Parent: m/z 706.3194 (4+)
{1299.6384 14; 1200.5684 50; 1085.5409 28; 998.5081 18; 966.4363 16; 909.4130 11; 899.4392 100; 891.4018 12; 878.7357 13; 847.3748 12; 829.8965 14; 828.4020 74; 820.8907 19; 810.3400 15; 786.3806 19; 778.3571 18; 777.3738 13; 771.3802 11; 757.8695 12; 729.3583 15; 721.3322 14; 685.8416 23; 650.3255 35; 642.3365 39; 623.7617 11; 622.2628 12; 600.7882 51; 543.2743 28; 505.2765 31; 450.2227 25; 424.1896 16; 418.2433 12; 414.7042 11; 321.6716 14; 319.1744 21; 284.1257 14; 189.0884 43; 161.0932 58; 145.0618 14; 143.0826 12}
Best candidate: TSPADHGGSVGSES(-h2o)GGSAVDSVAGEHSVSGR - 30%; alternatively TSPADHGGSVGS(-h2o)ESGGSAVDSVAGEHSVSGR - 30%; alternatively TSPADHGGSVGSE(-h2o)SGGSAVDSVAGEHSVSGR - 25%
The doubt is over which residue is modified.
Neutral mass: 2821.248 Da
Assigned peaks under the best match:
mz,ion
145.06,int. GS
161.09,a(2)
189.09,b(2)
284.13,int. PAD
319.17,y(3)
321.67,y(6)++
414.70,y(8)++
418.24,y(4)
450.22,y(9)++
505.28,y(5)
543.27,y(11)++
600.79,y(12)++
642.34,y(6)
650.33,y(13)++
685.84,y(14)++
729.36,y(15)++
757.87,y(16)++
771.38,y(7)
777.37,y(17)-H2O++
786.38,y(17)++
810.34,b(9)
820.89,y(18)++
828.40,y(8)
878.74,y(29)+++
891.40,b(10)-H2O
899.44,y(9)
909.41,b(10)
966.44,b(11)
998.51,y(10)
1085.54,y(11)
1200.57,y(12)
1299.64,y(13)

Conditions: Protease for the digest: trypsin. Acquisition: HCD on Orbitrap Exploris 480.